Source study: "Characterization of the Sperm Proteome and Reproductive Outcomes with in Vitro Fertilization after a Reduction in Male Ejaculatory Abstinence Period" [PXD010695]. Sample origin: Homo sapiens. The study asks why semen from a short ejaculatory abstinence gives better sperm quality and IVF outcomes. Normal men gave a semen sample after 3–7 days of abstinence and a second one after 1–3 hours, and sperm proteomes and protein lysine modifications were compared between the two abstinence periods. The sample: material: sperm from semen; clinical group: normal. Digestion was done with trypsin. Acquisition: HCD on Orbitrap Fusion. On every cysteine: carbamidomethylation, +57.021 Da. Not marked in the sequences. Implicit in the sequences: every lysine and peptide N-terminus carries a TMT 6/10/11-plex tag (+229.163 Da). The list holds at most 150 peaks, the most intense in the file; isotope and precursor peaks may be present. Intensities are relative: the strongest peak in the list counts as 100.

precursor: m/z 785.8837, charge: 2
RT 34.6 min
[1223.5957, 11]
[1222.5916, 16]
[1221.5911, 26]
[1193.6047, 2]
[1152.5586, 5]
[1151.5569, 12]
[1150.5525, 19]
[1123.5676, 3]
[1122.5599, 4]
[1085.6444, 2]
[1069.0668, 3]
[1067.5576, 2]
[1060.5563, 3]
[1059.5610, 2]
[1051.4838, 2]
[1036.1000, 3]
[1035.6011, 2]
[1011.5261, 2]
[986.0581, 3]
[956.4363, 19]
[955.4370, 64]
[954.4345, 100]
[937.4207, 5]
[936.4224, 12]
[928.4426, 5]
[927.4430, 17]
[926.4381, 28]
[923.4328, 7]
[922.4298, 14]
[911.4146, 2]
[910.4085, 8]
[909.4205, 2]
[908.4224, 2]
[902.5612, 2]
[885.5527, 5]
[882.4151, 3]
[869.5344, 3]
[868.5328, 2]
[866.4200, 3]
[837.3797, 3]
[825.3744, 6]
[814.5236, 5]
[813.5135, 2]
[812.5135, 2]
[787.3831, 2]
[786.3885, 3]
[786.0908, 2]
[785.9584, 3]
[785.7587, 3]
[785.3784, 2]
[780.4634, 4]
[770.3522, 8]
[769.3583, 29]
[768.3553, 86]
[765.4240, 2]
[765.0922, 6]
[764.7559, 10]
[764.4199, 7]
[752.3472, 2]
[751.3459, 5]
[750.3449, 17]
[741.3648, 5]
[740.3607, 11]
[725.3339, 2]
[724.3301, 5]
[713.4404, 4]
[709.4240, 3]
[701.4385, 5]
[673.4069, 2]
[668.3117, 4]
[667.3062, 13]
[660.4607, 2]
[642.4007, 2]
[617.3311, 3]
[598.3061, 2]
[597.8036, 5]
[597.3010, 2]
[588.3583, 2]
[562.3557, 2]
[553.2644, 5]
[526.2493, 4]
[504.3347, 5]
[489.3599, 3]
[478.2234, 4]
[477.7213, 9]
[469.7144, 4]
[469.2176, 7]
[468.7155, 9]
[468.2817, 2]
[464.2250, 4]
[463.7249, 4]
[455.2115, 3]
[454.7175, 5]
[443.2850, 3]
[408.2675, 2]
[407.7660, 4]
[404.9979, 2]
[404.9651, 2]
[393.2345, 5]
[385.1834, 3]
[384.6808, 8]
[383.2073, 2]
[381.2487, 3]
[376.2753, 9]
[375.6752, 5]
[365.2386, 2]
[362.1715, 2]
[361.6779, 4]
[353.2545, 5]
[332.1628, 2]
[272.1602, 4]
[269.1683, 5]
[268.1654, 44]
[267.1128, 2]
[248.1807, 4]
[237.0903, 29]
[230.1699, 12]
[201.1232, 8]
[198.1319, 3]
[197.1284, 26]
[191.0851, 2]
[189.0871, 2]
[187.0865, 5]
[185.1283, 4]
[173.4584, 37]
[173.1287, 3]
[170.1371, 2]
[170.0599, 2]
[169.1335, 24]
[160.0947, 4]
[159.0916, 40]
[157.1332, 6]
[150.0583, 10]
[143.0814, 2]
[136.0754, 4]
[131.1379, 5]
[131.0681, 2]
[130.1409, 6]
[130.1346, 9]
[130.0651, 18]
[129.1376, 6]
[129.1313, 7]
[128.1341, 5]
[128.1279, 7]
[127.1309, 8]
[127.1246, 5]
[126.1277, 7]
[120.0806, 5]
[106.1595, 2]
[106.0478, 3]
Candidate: YCNTWPVAISM
Est. probability: 0.99
Other possibilities: -
Error: +0.4 ppm | Matched intensity: 69% | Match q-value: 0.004 | Protein: Sorbitol dehydrogenase (SORD, Q00796) | Location: 300-310 | Neutral mass: 1569.753 Da | Cleavage: one end was not made by the enzyme | Residues the ladder does not order: none
Identified fragments:
mz,ion
126.1277,reporter ion
127.1246,reporter ion
127.1309,reporter ion
128.1279,reporter ion
128.1341,reporter ion
129.1313,reporter ion
129.1376,reporter ion
130.1346,reporter ion
130.1409,reporter ion
131.1379,reporter ion
136.0754,imm(Y)
150.0583,y1
157.1332,int. AI-28
159.0916,imm(W)
160.0947,imm(W) isotope
169.1335,int. PV-28
170.1371,int. PV-28 isotope
173.1287,int. IS-28
185.1283,int. AI
197.1284,int. PV
198.1319,int. PV isotope
201.1232,int. IS
230.1699,whole tag
237.0903,y2
268.1654,int. PVA
269.1683,int. PVA isotope
272.1602,int. AIS
332.1628,y3-18
365.2386,a1
381.2487,int. PVAI
383.2073,int. WPV
393.2345,b1
468.2817,int. PVAIS
553.2644,b2
617.3311,y6
667.3062,b3
668.3117,b3 isotope
740.3607,a4
741.3648,a4 isotope
750.3449,b4-18
751.3459,b4-18 isotope
752.3472,b4-18 2nd isotope
768.3553,b4
769.3583,b4 isotope
926.4381,a5
927.4430,a5 isotope
928.4426,a5 2nd isotope
936.4224,b5-18
937.4207,b5-18 isotope
954.4345,b5
955.4370,b5 isotope
956.4363,b5 2nd isotope
1051.4838,b6
1122.5599,a7
1123.5676,a7 isotope
1150.5525,b7
1151.5569,b7 isotope
1152.5586,b7 2nd isotope
1193.6047,a8
1221.5911,b8
1222.5916,b8 isotope
1223.5957,b8 2nd isotope